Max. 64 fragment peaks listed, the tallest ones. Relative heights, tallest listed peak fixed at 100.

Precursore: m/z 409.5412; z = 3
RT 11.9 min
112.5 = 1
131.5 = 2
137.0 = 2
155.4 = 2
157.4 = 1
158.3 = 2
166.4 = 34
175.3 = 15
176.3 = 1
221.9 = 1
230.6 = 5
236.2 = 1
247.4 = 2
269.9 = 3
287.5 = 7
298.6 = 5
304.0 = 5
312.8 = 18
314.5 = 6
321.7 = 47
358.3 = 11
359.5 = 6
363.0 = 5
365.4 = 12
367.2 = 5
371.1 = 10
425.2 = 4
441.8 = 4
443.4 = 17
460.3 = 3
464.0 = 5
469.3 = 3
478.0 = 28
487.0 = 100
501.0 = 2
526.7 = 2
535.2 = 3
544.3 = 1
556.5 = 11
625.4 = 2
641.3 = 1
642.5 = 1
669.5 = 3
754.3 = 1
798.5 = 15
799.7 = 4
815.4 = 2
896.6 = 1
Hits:
* [+229.1629]-QES[+79.9663]LERR [firm, 99%]
Molecular formula: C44[13C]4H85N15[15N]O19P
Calculated mass: 1225.6019 Da
Error: -0.1 ppm
Matched intensity: 51%
Bond coverage: 6 of 6
Protein: Ena/VASP-like protein (EVL, Q9UI08)
Species: Homo sapiens
Precursor neutral mass: 1225.602 Da
Identified fragments:
112.5 = 1 <unknown>
131.5 = 2 <unknown>
137.0 = 2 <unknown>
155.4 = 2 <unknown>
157.4 = 1 <unknown>
158.3 = 2 <y1-NH3>
166.4 = 34 <y2++>
175.3 = 15 <y1>
176.3 = 1 <unknown>
221.9 = 1 <unknown>
230.6 = 5 <y3++>
236.2 = 1 <unknown>
247.4 = 2 <unknown>
269.9 = 3 <unknown>
287.5 = 7 <y4++>
298.6 = 5 <unknown>
304.0 = 5 <unknown>
312.8 = 18 <unknown>
314.5 = 6 <unknown>
321.7 = 47 <y5-H3PO4++>
358.3 = 11 <b1>
359.5 = 6 <unknown>
363.0 = 5 <unknown>
365.4 = 12 <unknown>
367.2 = 5 <unknown>
371.1 = 10 <y5++>
425.2 = 4 <unknown>
441.8 = 4 <unknown>
443.4 = 17 <y3-NH3>
460.3 = 3 <y3>
464.0 = 5 <unknown>
469.3 = 3 <b2-H2O>
478.0 = 28 <b6-H3PO4++>
487.0 = 100 <unknown>
501.0 = 2 <unknown>
526.7 = 2 <unknown>
535.2 = 3 <unknown>
544.3 = 1 <unknown>
556.5 = 11 <b3-H3PO4 or y4-NH3>
625.4 = 2 <unknown>
641.3 = 1 <unknown>
642.5 = 1 <y5-H3PO4>
669.5 = 3 <b4-H3PO4>
754.3 = 1 <unknown>
798.5 = 15 <b5-H3PO4>
799.7 = 4 <b5-H3PO4 iso1>
815.4 = 2 <unknown>
896.6 = 1 <unknown>

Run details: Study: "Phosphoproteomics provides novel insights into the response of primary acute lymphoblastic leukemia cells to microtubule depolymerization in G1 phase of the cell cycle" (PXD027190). The material is from Homo sapiens. The sample: strain: ALL-5 primary acute lymphoblastic leukemia cells; material: cells (G1 phase, elutriated); health: acute lymphoblastic leukemia; medium: Iscove's Modified Dulbecco's Medium with supplements; extract: phosphopeptide enriched (TiO2 and Fe-NTA). Protease: trypsin. MS/MS acquired on Orbitrap Fusion Lumos. Expect fragment mass errors of up to 0.5 m/z.